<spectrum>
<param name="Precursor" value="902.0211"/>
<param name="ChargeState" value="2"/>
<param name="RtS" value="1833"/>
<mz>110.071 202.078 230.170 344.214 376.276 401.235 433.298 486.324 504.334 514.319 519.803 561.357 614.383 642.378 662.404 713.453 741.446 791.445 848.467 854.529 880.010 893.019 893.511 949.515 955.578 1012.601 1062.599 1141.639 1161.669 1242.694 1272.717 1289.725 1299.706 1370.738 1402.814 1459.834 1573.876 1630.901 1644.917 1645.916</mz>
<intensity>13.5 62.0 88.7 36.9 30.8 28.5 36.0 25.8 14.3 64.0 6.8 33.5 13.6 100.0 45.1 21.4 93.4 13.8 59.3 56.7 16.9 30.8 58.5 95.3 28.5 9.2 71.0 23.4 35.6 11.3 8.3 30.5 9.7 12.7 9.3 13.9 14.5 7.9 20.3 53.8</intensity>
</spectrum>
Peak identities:
376.28  y1 +K[TMT6plex]
433.30  y2 +G
504.33  y3 +A
561.36  y4 +G
662.40  y5 +T
791.45  y6 +E
848.47  y7 +G
949.52  y8 +T
1062.60  y9 +I
1161.67  y10 +V
1289.73  y11 +Q
1402.81  y12 +L
1459.83  y13 +G
344.21  b1 +[TMT6plex]-N
401.24  b2 +G
514.32  b3 +L
642.38  b4 +Q
741.45  b5 +V
854.53  b6 +I
955.58  b7 +T
1012.60  b8 +G
1141.64  b9 +E
1242.69  b10 +T
1299.71  b11 +G
1370.74  b12 +A
486.32  a3
614.38  a4
713.45  a5
893.02  prec-H2O^2
893.51  prec-NH3^2
230.17  whole tag
Call: [TMT6plex]-NGLQVITGETGAGK[TMT6plex] - confident, 99%
Formula: C72[13C]8H137N19[15N]2O25
Monoisotopic mass: 1802.0304 Da
Mass error: -1.5 ppm
Intensity explained: 85%
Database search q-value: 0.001
Residues the ladder does not order: none

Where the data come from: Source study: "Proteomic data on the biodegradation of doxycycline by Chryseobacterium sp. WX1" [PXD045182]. The sample comes from Chryseobacterium sp. P567. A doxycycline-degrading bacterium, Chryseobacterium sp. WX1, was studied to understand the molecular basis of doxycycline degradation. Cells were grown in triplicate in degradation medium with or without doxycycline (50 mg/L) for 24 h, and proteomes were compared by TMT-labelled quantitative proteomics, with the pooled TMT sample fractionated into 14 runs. The peptides result from digestion with trypsin. Data were collected with HCD fragmentation on Orbitrap Exploris 480.